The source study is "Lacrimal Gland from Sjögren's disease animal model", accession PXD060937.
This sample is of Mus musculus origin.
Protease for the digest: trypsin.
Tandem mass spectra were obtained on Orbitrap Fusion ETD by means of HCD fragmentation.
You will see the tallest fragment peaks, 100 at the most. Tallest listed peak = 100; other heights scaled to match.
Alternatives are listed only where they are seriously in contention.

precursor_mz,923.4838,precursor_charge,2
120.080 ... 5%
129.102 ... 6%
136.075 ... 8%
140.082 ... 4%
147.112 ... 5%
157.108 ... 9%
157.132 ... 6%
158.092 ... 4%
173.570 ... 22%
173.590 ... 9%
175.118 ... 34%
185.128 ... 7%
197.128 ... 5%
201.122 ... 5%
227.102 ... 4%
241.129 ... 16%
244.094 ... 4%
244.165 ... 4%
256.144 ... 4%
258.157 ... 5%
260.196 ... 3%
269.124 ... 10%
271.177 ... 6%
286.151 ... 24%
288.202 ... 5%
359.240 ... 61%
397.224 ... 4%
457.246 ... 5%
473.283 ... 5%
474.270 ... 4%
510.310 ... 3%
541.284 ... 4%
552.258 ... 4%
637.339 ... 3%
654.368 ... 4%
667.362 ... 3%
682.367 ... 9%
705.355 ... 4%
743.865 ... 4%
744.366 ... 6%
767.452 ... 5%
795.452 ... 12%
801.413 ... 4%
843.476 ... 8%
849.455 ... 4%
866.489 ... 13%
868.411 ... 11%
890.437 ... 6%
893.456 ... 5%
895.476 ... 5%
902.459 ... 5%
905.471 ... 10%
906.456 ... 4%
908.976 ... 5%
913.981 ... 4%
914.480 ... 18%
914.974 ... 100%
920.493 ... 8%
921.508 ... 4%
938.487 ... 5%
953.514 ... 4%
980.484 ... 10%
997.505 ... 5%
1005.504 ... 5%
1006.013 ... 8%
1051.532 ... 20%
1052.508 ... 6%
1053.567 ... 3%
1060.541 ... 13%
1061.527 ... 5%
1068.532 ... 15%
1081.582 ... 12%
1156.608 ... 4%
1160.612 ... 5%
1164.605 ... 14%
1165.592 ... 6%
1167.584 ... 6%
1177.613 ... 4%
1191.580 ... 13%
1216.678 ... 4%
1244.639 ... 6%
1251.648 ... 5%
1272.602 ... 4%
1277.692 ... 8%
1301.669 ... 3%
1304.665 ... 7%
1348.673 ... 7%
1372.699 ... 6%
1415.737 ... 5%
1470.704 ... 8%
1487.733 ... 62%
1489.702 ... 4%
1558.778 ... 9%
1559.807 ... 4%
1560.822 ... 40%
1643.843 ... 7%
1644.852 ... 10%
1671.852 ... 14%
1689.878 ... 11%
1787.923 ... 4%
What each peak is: 136.075 (Imm-Y) | 157.108 (y1-H2O) | 157.132 (internal-LA-CO) | 158.092 (y1-NH3) | 175.118 (y1) | 185.128 (internal-LA) | 227.102 (internal-EP) | 244.094 (internal-QD) | 258.157 (a2) | 269.124 (b2-NH3) | 271.177 (y2-NH3) | 286.151 (b2) | 288.202 (y2) | 359.240 (y3) | 397.224 (internal-PWL) | 457.246 (y4-NH3) | 474.270 (y4) | 510.310 (internal-PWLL) | 541.284 (b9(2+)) | 552.258 (b4-NH3) | 682.367 (b5) | 744.366 (b12(2+)) | 767.452 (a6) | 795.452 (b6) | 849.455 (b7-NH3) | 866.489 (b7) | 893.456 (y7) | 914.480 (prec-H2O(2+)) | 914.974 (prec-NH3(2+)) | 953.514 (b8) | 980.484 (y8) | 1051.532 (y9) | 1081.582 (b9) | 1164.605 (y10) | 1244.639 (b10) | 1277.692 (y11) | 1372.699 (b11) | 1470.704 (b12-NH3) | 1487.733 (b12) | 1558.778 (b13) | 1560.822 (y13) | 1671.852 (b14) | 1689.878 (y14)
Match: REPWLLASQYQDAIR
ID confidence: firm
Error: -0.2 ppm | Explained intensity: 63% | Bond coverage: 13 of 14 | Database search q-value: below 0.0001 | Source protein: Neutral alpha-glucosidase AB (Ganab, Q8BHN3) | Position in protein: 684-698 | Stretches of unproven order: P3-W4